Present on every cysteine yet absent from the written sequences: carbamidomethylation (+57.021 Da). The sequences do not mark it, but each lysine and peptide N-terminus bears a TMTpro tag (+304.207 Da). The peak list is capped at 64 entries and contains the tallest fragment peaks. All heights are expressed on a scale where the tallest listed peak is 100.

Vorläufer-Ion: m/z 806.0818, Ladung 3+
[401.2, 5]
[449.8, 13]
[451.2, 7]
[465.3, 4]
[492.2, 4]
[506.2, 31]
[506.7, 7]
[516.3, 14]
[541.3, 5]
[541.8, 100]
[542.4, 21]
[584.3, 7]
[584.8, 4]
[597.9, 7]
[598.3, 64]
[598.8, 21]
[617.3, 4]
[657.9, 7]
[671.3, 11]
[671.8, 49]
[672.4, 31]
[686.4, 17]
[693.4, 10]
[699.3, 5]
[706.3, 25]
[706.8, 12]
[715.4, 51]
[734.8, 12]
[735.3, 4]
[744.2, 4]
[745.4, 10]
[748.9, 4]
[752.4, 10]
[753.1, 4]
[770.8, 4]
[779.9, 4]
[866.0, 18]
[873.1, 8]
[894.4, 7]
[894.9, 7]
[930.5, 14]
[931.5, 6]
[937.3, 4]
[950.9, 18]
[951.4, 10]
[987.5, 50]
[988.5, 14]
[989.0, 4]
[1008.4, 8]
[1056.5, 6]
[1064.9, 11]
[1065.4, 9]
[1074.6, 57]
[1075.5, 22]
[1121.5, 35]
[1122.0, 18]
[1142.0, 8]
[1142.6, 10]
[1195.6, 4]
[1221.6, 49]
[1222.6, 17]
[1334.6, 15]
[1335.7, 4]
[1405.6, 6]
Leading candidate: DHDPELALFSGEDGLDLIR
Confidence in the match: near certain, 99%
Modifications: only the fixed ones
Elemental formula: C100[13C]7H167N25[15N]2O36
Monoisotopic mass: 2415.2243 Da
Backbone bonds with an ion: 14 of 18
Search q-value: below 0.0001
Taxon: Streptomyces formicae
Assignments: 516.3 y4, 686.4 y6, 930.5 y8, 987.5 y9, 1074.6 y10, 1221.6 y11, 1334.6 y12, 873.1 y16++, 672.4 b3, 449.8 b5++, 506.2 b6++, 541.8 b7++, 1195.6 b8, 598.3 b8++, 671.8 b9++, 715.4 b10++, 744.2 b11++, 866.0 b13++, 894.4 b14++, 950.9 b15++, 1008.4 b16++, 1064.9 b17++, 1121.5 b18++, 752.4 b4-NH3, 706.3 b10-H2O++, 734.8 b11-H2O++, 931.5 y8 iso1, 988.5 y9 iso1, 1075.5 y10 iso1, 1222.6 y11 iso1, 1335.7 y12 iso1

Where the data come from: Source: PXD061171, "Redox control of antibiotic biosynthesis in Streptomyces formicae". organism=Streptomyces formicae. Experimental condition: material: whole-cell biomass; medium: SFM agar; time: 5 days growth. Digest: trypsin. Run on Orbitrap Eclipse, fragmented with CID. Fragments were measured at unit resolution, so match them within 0.5 m/z.